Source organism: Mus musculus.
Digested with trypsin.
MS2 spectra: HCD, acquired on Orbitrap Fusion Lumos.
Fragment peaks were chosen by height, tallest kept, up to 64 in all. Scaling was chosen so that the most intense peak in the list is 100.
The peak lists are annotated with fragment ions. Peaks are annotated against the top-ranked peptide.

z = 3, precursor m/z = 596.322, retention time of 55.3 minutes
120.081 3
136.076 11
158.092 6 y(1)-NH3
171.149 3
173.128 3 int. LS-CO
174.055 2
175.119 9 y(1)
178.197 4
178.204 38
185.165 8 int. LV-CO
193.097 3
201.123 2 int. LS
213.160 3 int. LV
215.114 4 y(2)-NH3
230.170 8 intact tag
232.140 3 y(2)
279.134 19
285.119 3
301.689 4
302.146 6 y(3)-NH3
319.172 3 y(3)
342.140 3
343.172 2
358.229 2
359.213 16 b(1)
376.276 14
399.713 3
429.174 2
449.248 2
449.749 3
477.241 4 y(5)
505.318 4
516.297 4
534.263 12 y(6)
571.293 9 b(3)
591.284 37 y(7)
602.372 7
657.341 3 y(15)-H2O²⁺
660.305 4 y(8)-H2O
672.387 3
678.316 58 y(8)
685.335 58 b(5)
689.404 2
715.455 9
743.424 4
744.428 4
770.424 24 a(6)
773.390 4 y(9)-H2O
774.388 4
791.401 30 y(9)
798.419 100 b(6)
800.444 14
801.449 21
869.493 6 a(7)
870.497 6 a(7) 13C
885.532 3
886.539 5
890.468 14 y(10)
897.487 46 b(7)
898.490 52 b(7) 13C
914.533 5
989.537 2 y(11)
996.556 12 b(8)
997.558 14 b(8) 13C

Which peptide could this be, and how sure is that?
#1 [TMT6plex]-EPDGGLVVLSGGGTSGR: very strong

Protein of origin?
Glucokinase regulatory protein (Gckr, Q91X44), residues 96 to 112.

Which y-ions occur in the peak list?
y1, y2, y3, y5, y6, y7, y8, y9, y10 and y11.

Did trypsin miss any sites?
No.